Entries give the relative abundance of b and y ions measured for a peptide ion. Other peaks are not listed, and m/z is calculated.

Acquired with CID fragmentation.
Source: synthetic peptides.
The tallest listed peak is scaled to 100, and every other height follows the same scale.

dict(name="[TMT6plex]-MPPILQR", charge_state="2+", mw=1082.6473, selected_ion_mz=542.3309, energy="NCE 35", productMz=[175.119,361.211,362.229,416.262,458.263,626.398,668.400,723.451,781.484,909.543], intensity=[4.00,45.00,8.00,1.00,2.00,4.00,18.99,100.00,14.00,10.00], ann=["y1","b1","y6²⁺","y3","b2","y5","b4","y6","b5","b6"])

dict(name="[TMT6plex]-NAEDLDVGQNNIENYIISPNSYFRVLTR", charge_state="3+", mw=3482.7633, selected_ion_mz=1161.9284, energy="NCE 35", productMz=[344.213,415.250,544.293,626.844,659.320,670.359,726.902,772.404,864.975,887.431,921.997,986.499,1041.584,1043.521,1100.081,1171.579,1221.132,1249.643,1252.680,1285.622,1299.177,1339.712,1356.691,1399.665,1413.233,1452.796,1470.746,1498.733,1512.749,1535.267,1570.786,1604.809,1641.792,1655.333,1755.835], intensity=[1.00,1.00,4.00,2.00,18.01,3.00,2.00,3.00,3.00,34.01,16.00,10.00,1.00,5.00,3.00,3.00,2.00,10.00,2.00,2.00,100.00,3.00,8.00,3.00,24.00,2.00,5.00,2.00,3.00,2.00,8.00,2.00,6.00,10.00,1.00], ann=["b1","b2","b3","y10²⁺","b4","y11²⁺","y12²⁺","b5","y14²⁺","b6","y15²⁺","b7","y8","b8","y18²⁺","b9","y20²⁺","y21²⁺","y10","b10","y22²⁺","y11","y23²⁺","b11","y24²⁺","y12","y25²⁺","b24²⁺","b12","y26²⁺","y27²⁺","b26²⁺","b13","b27²⁺","b14"])

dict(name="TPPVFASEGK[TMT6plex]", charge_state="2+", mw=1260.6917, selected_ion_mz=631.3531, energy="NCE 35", productMz=[199.108,296.160,376.276,395.229,433.297,434.242,483.777,532.303,542.297,562.340,580.829,613.334,649.372,700.366,720.409,829.409,867.477,886.430,966.546,1063.599], intensity=[5.19,2.60,29.86,10.39,46.75,12.99,3.90,59.72,27.27,25.98,33.76,100.00,41.55,14.28,50.63,22.08,63.62,7.79,5.19,57.13], ann=["b2","b3","y1","b4","y2","y6²⁺","y7²⁺","y8²⁺","b5","y3","y9²⁺","b6","y4","b7","y5","b8","y6","b9","y7","y8"])

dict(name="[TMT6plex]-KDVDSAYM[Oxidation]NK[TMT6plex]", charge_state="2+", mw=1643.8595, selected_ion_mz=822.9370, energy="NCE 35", productMz=[358.265,376.276,436.231,473.292,479.747,490.319,504.764,537.260,572.361,578.281,635.303,644.308,687.387,774.419,800.417,845.457,871.455,958.487,1073.513,1155.555,1172.582,1269.598,1287.609], intensity=[2.00,40.99,2.00,17.00,3.00,10.00,5.00,1.00,10.00,7.00,18.01,2.00,23.00,100.00,31.01,2.00,3.00,2.00,9.00,10.00,8.00,9.00,5.00], ann=["b1","y1","y5²⁺","b2","y6²⁺","y2","b7²⁺","y7²⁺","b3","b8²⁺","b9²⁺","y9²⁺","b4","b5","y4","b6","y5","y6","y7","b8","y8","b9","y9"])

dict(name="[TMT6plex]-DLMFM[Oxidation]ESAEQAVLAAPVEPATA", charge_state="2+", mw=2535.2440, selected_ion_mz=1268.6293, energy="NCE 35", productMz=[359.193,488.235,684.356,755.393,826.430,939.515,1012.468,1038.583,1099.500,1109.620,1170.537,1237.679,1299.580,1366.721,1427.638,1437.758,1498.676,1597.744,1653.833,1710.828,1781.865,1852.902], intensity=[3.00,3.00,87.99,87.01,24.00,33.01,3.00,5.00,2.00,3.00,3.00,13.00,2.00,2.00,2.00,1.00,5.00,34.01,1.00,31.01,93.99,100.00], ann=["y4","y5","y7","y8","y9","y10","b6","y11","b7","y12","b8","y13","b9","y14","b10","y15","b11","b12","y17","b13","b14","b15"])